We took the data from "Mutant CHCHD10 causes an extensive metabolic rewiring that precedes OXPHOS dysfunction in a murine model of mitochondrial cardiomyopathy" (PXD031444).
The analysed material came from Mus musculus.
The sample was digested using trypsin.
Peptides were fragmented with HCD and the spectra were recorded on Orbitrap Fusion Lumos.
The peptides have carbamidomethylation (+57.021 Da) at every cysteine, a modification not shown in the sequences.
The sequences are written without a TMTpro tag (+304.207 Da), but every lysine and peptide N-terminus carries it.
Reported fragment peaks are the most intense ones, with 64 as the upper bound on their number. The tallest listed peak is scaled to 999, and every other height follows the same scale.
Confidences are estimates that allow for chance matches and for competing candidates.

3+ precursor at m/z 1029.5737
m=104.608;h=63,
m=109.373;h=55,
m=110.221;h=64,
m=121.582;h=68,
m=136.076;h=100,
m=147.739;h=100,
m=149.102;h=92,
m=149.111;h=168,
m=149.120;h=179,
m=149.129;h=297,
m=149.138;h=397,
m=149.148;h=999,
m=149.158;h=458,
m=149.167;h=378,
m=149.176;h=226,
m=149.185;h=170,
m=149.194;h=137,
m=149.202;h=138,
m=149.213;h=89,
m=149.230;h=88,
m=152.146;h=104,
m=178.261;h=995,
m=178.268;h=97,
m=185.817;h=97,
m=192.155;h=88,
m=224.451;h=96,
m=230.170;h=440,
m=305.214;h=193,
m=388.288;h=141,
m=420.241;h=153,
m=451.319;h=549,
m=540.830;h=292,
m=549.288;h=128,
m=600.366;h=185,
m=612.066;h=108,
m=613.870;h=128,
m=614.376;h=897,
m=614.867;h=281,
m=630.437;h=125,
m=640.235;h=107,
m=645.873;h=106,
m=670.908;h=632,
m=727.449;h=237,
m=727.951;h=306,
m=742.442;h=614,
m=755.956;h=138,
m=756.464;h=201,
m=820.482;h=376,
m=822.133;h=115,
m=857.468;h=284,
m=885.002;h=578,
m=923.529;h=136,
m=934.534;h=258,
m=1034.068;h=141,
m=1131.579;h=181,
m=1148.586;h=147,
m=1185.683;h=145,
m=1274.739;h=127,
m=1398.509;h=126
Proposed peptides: {"DEKVFLLGEEVAQYDGAYK": "99%"}
Modified residues: only the fixed ones; Formula: C123[13C]21H223N25[15N]6O42; Calculated mass: 3085.6794 Da; Explained intensity: 42%; Bonds covered: 14 of 18; Protein: Pyruvate dehydrogenase E1 component subunit beta, mitochondrial (Pdhb, Q9D051); Residues: 50-68; Precursor neutral mass: 3085.699 Da
Identified fragments: y1 (451.32), y2 (614.38), y4 (742.44), y5 (857.47), y7 (1148.59), b1 (420.24), b2 (549.29), b4++ (540.83), b6++ (670.91), b7++ (727.45), b8++ (755.96), b9++ (820.48), b10++ (885.00), b11++ (934.53), imm Y (136.08), tag ion (305.21), b7++ 13C (727.95), b8++ 13C (756.46)